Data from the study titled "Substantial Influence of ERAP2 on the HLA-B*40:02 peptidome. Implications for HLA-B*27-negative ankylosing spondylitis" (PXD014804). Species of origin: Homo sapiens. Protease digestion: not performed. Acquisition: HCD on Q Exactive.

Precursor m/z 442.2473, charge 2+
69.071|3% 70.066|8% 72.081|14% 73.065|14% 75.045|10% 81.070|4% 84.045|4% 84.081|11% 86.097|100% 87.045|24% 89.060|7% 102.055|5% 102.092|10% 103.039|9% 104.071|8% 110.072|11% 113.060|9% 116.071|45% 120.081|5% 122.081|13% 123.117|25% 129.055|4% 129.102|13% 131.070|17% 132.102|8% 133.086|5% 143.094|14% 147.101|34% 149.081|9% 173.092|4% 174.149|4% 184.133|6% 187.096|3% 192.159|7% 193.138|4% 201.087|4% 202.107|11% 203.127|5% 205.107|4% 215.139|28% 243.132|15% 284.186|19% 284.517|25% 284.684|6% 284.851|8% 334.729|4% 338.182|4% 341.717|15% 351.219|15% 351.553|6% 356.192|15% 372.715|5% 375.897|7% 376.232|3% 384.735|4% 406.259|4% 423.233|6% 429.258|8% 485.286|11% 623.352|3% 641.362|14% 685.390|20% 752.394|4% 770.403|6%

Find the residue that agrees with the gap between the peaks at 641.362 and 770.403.
Here the gap is 129.041, a match for glutamate (E) with its residue mass of 129.043.

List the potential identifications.
1. IETAIHSL (prob. 98%)

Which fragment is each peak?
E-H2O immonium at 84.045; L/I immonium at 86.097; E immonium at 102.055; H immonium at 110.072; y1 at 132.102; a2 at 215.139; b2 at 243.132; y3-H2O at 338.182; y3 at 356.192; int(TAIH) at 423.233; y6-H2O at 623.352; y6 at 641.362; b7 at 752.394; y7 at 770.403

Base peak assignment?
m/z 86.097 is identified as L/I immonium, representing the immonium ion of leucine or isoleucine.

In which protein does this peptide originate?
Protein furry homolog-like (FRYL, O94915), residues 2901 to 2908.

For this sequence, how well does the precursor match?
The calculated m/z is 442.2478, so the error is -1.2 ppm.

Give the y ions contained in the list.
y1, y3, y6 and y7.